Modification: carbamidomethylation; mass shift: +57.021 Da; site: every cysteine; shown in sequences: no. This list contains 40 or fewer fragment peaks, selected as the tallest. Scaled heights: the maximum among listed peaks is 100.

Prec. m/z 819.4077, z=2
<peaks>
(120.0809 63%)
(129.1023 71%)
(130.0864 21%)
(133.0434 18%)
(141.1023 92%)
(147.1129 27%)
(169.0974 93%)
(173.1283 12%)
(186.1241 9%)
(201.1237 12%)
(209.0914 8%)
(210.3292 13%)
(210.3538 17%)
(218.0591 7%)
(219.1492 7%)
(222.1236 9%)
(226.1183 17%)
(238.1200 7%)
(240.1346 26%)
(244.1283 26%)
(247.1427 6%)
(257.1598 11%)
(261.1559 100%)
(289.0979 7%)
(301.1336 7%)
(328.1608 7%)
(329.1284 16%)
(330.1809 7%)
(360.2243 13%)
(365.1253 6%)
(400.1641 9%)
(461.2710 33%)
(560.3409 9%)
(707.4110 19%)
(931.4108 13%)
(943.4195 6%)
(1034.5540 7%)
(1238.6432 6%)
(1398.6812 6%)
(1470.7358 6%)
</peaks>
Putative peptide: APACGFNNVFVTVNK, almost certain
Mods: only the fixed ones
Formula: C73H112N20O21S
Precursor error: -1.4 ppm
Matched intensity: 87%
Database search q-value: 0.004
Measured neutral mass: 1636.801 Da
Order not fixed by the main ion series: A1-P2, G5-F6, N7-V9
Marked peaks:
  120.0809 Imm-F
  129.1023 y1-18
  130.0864 y1-17
  133.0434 Imm-C(cam)
  141.1023 a2
  147.1129 y1
  169.0974 b2
  173.1283 int VT-28
  201.1237 int VT
  218.0591 int CG
  219.1492 int VF-28
  222.1236 b3-18
  240.1346 b3
  244.1283 y2-17
  247.1427 int VF
  261.1559 y2
  289.0979 int ACG
  328.1608 int NNV
  329.1284 int PAC
  360.2243 y3
  365.1253 int CGF
  400.1641 b4
  461.2710 y4
  560.3409 y5
  707.4110 y6
  931.4108 b9
  1034.5540 y9
  1238.6432 y11
  1398.6812 y12

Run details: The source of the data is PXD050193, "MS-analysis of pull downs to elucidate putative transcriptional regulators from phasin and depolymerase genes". The biological source of the sample is Cupriavidus necator H16. Sample details: strain: Re2058/pCB113 (derived from H16); material: promoter pull-down eluate from crude protein extract; medium: mineral salts medium with canola oil and urea; treatment: promoter DNA pull-down. The enzyme used for digestion was trypsin. The mass spectrometer used for acquisition was Q Exactive HF. Fragment peaks have been charge-reduced to 1+ wherever their charge could be determined.